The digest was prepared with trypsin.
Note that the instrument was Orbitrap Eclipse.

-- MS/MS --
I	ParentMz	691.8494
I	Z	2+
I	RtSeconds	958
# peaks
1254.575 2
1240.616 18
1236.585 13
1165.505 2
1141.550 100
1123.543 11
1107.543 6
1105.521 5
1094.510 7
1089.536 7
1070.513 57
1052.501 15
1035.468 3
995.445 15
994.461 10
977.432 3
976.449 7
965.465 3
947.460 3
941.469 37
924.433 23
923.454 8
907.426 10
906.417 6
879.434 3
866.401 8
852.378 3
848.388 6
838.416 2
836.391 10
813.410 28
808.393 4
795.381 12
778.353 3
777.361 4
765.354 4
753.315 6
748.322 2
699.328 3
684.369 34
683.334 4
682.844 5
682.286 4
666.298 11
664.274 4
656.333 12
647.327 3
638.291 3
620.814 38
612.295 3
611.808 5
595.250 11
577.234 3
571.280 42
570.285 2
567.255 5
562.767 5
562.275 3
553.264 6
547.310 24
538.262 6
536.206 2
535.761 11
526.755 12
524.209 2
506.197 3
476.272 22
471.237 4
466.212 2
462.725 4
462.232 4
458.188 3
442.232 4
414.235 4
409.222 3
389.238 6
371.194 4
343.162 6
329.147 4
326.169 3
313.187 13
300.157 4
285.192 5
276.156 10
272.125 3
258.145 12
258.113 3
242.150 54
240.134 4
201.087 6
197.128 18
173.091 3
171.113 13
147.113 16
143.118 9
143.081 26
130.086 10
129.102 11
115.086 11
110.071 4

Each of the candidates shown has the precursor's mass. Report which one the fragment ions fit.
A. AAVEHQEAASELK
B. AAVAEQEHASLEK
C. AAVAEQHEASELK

B fits best. Matched b and y ions per candidate: 17 for A, 27 for B and 23 for C.

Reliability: 99%
Assigned peaks:
110.071	imm H
115.086	a2
129.102	y1-H2O
130.086	y1-NH3
143.081	b2
143.118	internal-AV-CO
147.113	y1
171.113	internal-AV
173.091	internal-AE-CO
201.087	internal-AE
242.150	b3
258.145	y2-H2O
276.156	y2
285.192	a4
300.157	internal-VAE
313.187	b4
329.147	internal-AEQ
371.194	internal-AVAE
389.238	y3
409.222	internal-HASL
414.235	a5
442.232	b5
458.188	internal-AEQE
462.232	y8-H2O++
462.725	y8-NH3++
471.237	y8++
476.272	y4
524.209	internal-EQEH
526.755	y9-H2O++
535.761	y9++
547.310	y5
553.264	b6-NH3
562.275	y10-H2O++
562.767	y10-NH3++
570.285	b6
571.280	y10++
611.808	y11-H2O++
612.295	y11-NH3++
620.814	y11++
647.327	y12-H2O++
656.333	y12++
682.844	p-H2O++
683.334	p-NH3++
684.369	y6
699.328	b7
808.393	a8
813.410	y7
836.391	b8
879.434	a9
907.426	b9
923.454	y8-H2O
941.469	y8
976.449	b10-H2O
977.432	b10-NH3
994.461	b10
1052.501	y9-H2O
1070.513	y9
1089.536	b11-H2O
1107.543	b11
1123.543	y10-H2O
1141.550	y10
1236.585	b12
1240.616	y11